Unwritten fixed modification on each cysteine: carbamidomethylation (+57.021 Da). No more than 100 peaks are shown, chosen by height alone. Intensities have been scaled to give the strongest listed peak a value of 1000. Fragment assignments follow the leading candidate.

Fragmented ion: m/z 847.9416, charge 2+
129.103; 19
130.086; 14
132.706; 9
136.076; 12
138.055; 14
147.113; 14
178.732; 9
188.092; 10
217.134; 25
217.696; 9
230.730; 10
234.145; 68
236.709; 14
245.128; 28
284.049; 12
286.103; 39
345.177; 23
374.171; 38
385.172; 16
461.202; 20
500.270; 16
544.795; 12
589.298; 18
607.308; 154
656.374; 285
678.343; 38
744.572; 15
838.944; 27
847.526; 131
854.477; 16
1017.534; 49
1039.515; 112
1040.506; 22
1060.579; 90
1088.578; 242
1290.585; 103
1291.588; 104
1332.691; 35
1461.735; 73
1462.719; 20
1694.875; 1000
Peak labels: y1+ (147.11), y2+ (234.15), y5+ (607.31), y6+ (678.34), y9+ (1039.52), b6+ (656.37), b8+ (854.48), b9+ (1017.53), b10+ (1088.58), b10++ (544.80), b12+ (1332.69), b13+ (1461.74), y1-H2O+ (129.10), y1-NH3+ (130.09), y3-H2O+ (345.18), y5-H2O+ (589.30), b9-H2O++ (500.27), a10+ (1060.58), precursor-H2O++ (838.94), precursor+ (1694.88), PF-CO internal (217.13), PF internal (245.13), PFE internal (374.17), PFES internal (461.20), Y immonium (136.08)
Interpretation: IRIGTDPTYAPFESK
Probability: 0.99
Other possibilities: none
Mods: none | Order not fixed by the main ion series: I1-D6, P7-T8, P11-F12

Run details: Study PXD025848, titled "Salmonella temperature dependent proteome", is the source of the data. Sample source (organism): Salmonella enterica subsp. enterica serovar Typhimurium str. 14028S. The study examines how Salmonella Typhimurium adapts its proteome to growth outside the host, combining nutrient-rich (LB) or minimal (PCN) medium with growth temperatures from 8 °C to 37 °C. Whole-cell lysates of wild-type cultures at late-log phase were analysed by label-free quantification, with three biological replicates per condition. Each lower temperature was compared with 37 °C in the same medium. Sample details: strain: 14028s (NCTC 12023); genotype: wild type; material: whole cell lysate; treatment: growth temperature 20 °C; medium: LB medium. The digestion used trypsin. Acquisition was done on Q Exactive.